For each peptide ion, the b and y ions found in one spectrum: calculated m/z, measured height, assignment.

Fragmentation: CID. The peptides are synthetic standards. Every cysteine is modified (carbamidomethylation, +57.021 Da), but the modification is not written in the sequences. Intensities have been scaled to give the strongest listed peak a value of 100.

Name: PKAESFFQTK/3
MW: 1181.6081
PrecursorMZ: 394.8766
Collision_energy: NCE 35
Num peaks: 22
147.113 2 y1
213.621 2 b4^2+
226.155 4 b2
248.160 13 y2
257.137 4 b5^2+
262.147 17 y4^2+
297.192 2 b3
330.671 21 b6^2+
335.682 12 y5^2+
376.219 23 y3
379.198 2 y6^2+
404.205 2 b7^2+
426.235 10 b4
468.235 2 b8^2+
479.237 1 y8^2+
513.267 7 b5
518.759 2 b9^2+
523.287 100 y4
543.285 6 y9^2+
660.335 10 b6
670.356 8 y5
757.388 2 y6

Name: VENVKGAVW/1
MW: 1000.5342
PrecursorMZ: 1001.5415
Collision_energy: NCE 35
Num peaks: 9
343.161 9 b3
442.230 15 b4
560.319 14 y5
570.325 5 b5
627.346 6 b6
659.388 4 y6
698.383 30 b7
773.430 6 y7
797.452 100 b8

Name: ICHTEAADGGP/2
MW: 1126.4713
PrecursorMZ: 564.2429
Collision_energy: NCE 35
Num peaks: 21
173.092 13 y2
230.114 9 y3
274.122 7 b2
345.140 35 y4
411.181 5 b3
416.178 16 y5
449.690 13 b8^2+
478.201 1 b9^2+
487.215 32 y6
506.711 68 b10^2+
512.229 11 b4
616.257 3 y7
641.271 21 b5
712.308 21 b6
717.305 3 y8
783.345 79 b7
854.364 7 y9
898.372 35 b8
955.394 31 b9
1012.415 100 b10
1014.395 8 y10

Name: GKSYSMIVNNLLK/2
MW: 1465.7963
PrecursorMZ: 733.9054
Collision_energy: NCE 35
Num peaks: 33
260.197 3 y2
273.156 3 b3
327.649 2 b6^2+
350.721 1 y6^2+
373.281 5 y3
384.191 3 b7^2+
407.263 3 y7^2+
436.219 8 b4
472.784 3 y8^2+
487.324 8 y4
490.747 2 b9^2+
516.299 5 y9^2+
523.251 6 b5
547.769 6 b10^2+
597.831 7 y10^2+
601.367 39 y5
604.311 8 b11^2+
641.347 6 y11^2+
654.292 16 b6
660.853 9 b12^2+
700.435 40 y6
705.395 100 y12^2+
767.376 19 b7
813.519 39 y7
866.444 17 b8
944.560 34 y8
980.487 5 b9
1031.592 50 y9
1094.530 4 b10
1194.655 27 y10
1207.614 12 b11
1281.687 51 y11
1320.698 12 b12

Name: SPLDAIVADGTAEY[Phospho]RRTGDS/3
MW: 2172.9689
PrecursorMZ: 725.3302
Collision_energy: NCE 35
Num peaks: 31
298.176 5 b3
379.146 3 y4
413.203 10 b4
467.693 9 y7^2+
484.240 15 b5
535.247 2 y5
567.732 3 y9^2+
597.324 23 b6
618.256 6 y10^2+
646.767 49 y11^2+
691.348 6 y6
696.393 36 b7
704.280 36 y12^2+
739.799 46 y13^2+
767.430 1 b8
789.333 100 y14^2+
820.372 2 b15^2+
845.875 72 y15^2+
881.394 53 y16^2+
882.457 4 b9
898.422 4 b16^2+
934.378 3 y7
939.478 91 b10
948.946 1 b17^2+
977.457 1 b18^2+
995.449 40 y18^2+
1043.976 3 y19^2+
1063.420 1 y8
1111.563 2 b12
1240.606 1 b13
1292.527 3 y11

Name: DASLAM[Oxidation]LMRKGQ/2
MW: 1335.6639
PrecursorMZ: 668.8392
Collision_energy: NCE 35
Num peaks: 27
204.098 3 y2
274.103 9 b3
332.193 15 y3
366.713 2 y6^2+
387.187 5 b4
440.231 9 y7^2+
458.225 10 b5
475.749 12 y8^2+
488.294 32 y4
503.246 2 b9^2+
532.291 21 y9^2+
567.294 7 b10^2+
575.807 25 y10^2+
595.805 38 b11^2+
605.260 12 b6
611.326 100 y11^2+
619.334 40 y5
718.344 6 b7
732.419 28 y6
849.384 6 b8
879.454 30 y7
950.491 34 y8
1005.486 25 b9
1063.575 3 y9
1133.581 12 b10
1150.607 2 y10
1190.602 11 b11

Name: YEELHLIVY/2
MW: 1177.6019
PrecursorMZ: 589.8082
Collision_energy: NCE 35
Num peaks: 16
182.081 28 y1
281.150 38 y2
293.113 7 b2
422.156 1 b3
449.737 7 b7^2+
499.271 52 b8^2+
507.318 4 y4
508.277 3 y8^2+
535.240 2 b4
644.377 2 y5
672.299 6 b5
757.461 2 y6
785.383 6 b6
886.503 7 y7
898.467 84 b7
997.535 100 b8

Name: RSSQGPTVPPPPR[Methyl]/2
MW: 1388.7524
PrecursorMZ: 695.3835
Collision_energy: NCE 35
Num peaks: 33
244.140 1 b2
286.187 8 y2
331.172 5 b3
383.240 4 y3
389.235 2 y7^2+
407.214 9 b8^2+
437.761 3 y8^2+
455.741 7 b9^2+
459.231 11 b4
466.272 1 y9^2+
480.293 11 y4
504.267 19 b10^2+
516.253 9 b5
530.301 1 y10^2+
552.793 9 b11^2+
573.817 4 y11^2+
577.346 58 y5
601.320 5 b12^2+
613.305 5 b6
617.333 63 y12^2+
676.414 8 y6
714.353 8 b7
777.462 2 y7
813.421 100 b8
874.515 10 y8
910.474 14 b9
931.536 19 y9
1007.527 9 b10
1059.595 1 y10
1104.580 6 b11
1146.627 8 y11
1201.632 14 b12
1233.659 11 y12

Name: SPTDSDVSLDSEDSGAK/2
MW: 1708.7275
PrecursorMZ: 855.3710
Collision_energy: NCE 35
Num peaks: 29
286.140 1 b3
362.203 9 y4
401.167 11 b4
477.230 6 y5
488.199 4 b5
504.728 1 y10^2+
603.226 15 b6
606.273 4 y6
655.291 3 y13^2+
693.305 25 y7
702.294 23 b7
763.329 5 y15^2+
789.326 6 b8
808.332 40 y8
811.855 16 y16^2+
902.410 6 b9
921.416 24 y9
1008.448 100 y10
1017.437 12 b10
1104.469 2 b11
1107.516 23 y11
1222.543 19 y12
1233.512 2 b12
1309.575 18 y13
1348.539 8 b13
1424.602 9 y14
1435.571 2 b14
1525.650 5 y15
1563.629 4 b16

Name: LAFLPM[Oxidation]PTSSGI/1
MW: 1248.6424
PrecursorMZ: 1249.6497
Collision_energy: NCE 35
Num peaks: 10
561.288 24 y6
689.369 13 b6
805.376 100 y8
887.470 4 b8
918.460 18 y9
974.502 5 b9
1061.534 11 b10
1065.529 14 y10
1118.555 8 b11
1136.566 4 y11

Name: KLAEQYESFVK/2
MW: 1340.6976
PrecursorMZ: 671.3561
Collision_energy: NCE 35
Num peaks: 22
242.186 7 b2
246.181 9 y2
285.666 1 b5^2+
313.223 5 b3
393.250 6 y3
442.266 11 b4
475.235 2 b8^2+
480.282 41 y4
570.325 5 b5
598.303 2 b10^2+
607.309 4 y10^2+
609.324 13 y5
733.388 6 b6
772.388 33 y6
862.430 24 b7
900.446 33 y7
949.463 12 b8
1029.489 30 y8
1096.531 33 b9
1100.526 100 y9
1195.599 41 b10
1213.610 61 y10